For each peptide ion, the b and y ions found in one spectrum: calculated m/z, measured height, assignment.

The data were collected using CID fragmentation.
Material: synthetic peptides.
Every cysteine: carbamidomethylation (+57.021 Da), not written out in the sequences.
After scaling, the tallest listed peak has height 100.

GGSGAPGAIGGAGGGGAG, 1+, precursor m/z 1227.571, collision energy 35
446.20 1 y7
503.22 5 y8
555.25 2 b8
560.24 40 y9
668.34 31 b9
673.33 11 y10
725.36 15 b10
782.38 12 b11
853.42 34 b12
898.44 33 y13
910.44 16 b13
967.46 22 b14
1024.48 28 b15
1081.50 28 b16
1152.54 100 b17

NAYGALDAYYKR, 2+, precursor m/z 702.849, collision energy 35
303.21 3 y2
349.15 15 b3
406.17 3 b4
464.75 3 y7++
466.28 11 y3
477.21 6 b5
500.27 5 y8++
528.78 16 y9++
590.29 3 b6
610.31 100 y10++
629.34 14 y4
645.83 18 y11++
815.40 43 y6
928.49 36 y7
939.42 2 b9
999.53 14 y8
1056.55 57 y9
1102.48 1 b10
1219.61 16 y10

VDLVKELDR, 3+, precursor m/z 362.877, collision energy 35
175.12 3 y1
215.10 19 b2
290.15 2 y2
328.19 3 b3
330.69 8 y5++
380.22 13 y6++
403.23 2 y3
427.26 2 b4
436.76 88 y7++
494.28 100 y8++
532.27 4 y4
660.37 2 y5

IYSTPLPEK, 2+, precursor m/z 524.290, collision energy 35
277.15 32 b2
364.19 5 b3
373.21 9 y3
465.23 6 b4
467.75 10 y8++
486.29 1 y4
562.29 1 b5
583.34 18 y5
675.37 4 b6
684.39 7 y6
771.42 100 y7
772.42 30 b7
901.47 1 b8
934.49 4 y8

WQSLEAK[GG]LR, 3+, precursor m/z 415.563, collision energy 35
175.12 21 y1
265.67 25 y3++
288.20 100 y2
301.19 61 y4++
315.15 30 b2
365.71 17 y5++
402.18 11 b3
422.26 2 y6++
465.77 67 y7++
479.24 13 b7++
515.26 30 b4
530.34 53 y3
535.79 9 b8++
601.38 50 y4
644.30 19 b5
715.34 10 b6
730.42 21 y5

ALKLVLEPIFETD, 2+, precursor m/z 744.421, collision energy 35
235.09 6 y2
313.22 2 b3
364.14 3 y3
426.31 4 b4
511.20 12 y4
525.38 22 b5
562.86 1 b10++
627.38 7 b11++
638.46 48 b6
652.36 2 y11++
677.90 22 b12++
721.34 94 y6
767.50 100 b7
850.38 41 y7
963.47 24 y8
977.64 36 b9
1062.54 4 y9
1124.71 17 b10
1175.62 7 y10
1253.75 24 b11
1303.71 2 y11

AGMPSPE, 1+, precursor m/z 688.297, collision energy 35
245.11 43 y2
332.15 2 y3
357.16 2 b4
429.20 100 y4
444.19 26 b5
541.24 4 b6
560.24 12 y5

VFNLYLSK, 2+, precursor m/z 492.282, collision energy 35
234.14 4 y2
247.14 22 b2
347.23 5 y3
361.19 8 b3
442.75 3 y7++
474.27 7 b4
510.29 16 y4
623.38 13 y5
637.33 3 b5
737.42 100 y6
750.42 3 b6
884.49 13 y7

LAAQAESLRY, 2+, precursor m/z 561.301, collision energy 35
182.08 4 y1
185.13 15 b2
256.17 9 b3
338.18 20 y2
384.22 15 b4
433.72 4 y7++
451.27 12 y3
455.26 16 b5
469.24 41 y8++
470.76 100 b9++
504.76 8 y9++
538.30 37 y4
584.30 9 b6
667.34 43 y5
671.34 5 b7
738.38 51 y6
784.42 7 b8
866.44 17 y7
937.47 26 y8
940.52 10 b9
1008.51 4 y9

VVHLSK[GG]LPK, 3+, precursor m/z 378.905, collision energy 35
147.11 5 y1
199.14 10 b2
244.17 44 y2
268.66 3 b5++
300.20 5 y4++
336.20 13 b3
343.71 9 y5++
357.25 20 y3
389.73 9 b6++
400.26 9 y6++
446.27 30 b7++
449.29 9 b4
468.78 100 y7++
494.80 9 b8++
518.32 54 y8++
536.32 5 b5
599.39 5 y4
686.42 6 y5
778.46 2 b6
799.50 3 y6
891.54 1 b7

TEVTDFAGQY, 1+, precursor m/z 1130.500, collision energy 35
330.17 1 b3
367.16 1 y3
431.21 3 b4
438.20 3 y4
546.24 9 b5
585.27 13 y5
693.31 23 b6
700.29 9 y6
764.35 48 b7
801.34 14 y7
821.37 18 b8
900.41 12 y8
949.43 100 b9